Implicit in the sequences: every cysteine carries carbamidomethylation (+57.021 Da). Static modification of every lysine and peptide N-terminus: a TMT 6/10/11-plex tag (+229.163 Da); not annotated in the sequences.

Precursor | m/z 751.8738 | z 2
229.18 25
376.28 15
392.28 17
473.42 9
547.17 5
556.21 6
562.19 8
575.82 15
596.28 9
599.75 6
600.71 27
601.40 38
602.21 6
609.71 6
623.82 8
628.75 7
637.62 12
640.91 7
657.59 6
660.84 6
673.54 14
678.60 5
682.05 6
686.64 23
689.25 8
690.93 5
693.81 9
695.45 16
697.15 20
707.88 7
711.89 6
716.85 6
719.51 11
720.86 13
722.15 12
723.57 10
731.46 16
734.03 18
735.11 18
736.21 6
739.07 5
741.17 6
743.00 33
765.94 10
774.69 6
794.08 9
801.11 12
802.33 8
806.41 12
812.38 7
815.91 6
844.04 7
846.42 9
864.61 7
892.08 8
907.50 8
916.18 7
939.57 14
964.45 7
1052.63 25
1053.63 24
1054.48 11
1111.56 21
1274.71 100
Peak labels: 229.18 = y2; 392.28 = y3; 473.42 = b2-H2O; 596.28 = y5; 673.54 = b4-H2O; 743.00 = prec-H2O 2+; 806.41 = b5; 812.38 = y7; 907.50 = b6; 964.45 = b7; 1111.56 = b8; 1274.71 = b9
Match: NFSLDTGM(+15.99)YPL (0.99)
Mass error: +0.3 ppm | Share of listed intensity explained: 31% | Backbone bonds with an ion: 6 of 10 | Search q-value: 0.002 | Measured neutral mass: 1501.733 Da

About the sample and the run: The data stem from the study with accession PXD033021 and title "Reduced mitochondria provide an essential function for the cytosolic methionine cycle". The biological source of the sample is Paratrimastix pyriformis. Sample details: material: cells; tmt channels: differential centrifugation subcellular fractions (LOPIT). Enzyme: trypsin. The measurements used Orbitrap Fusion as the mass spectrometer and CID for fragmentation. Fragment tolerance: 0.5 m/z.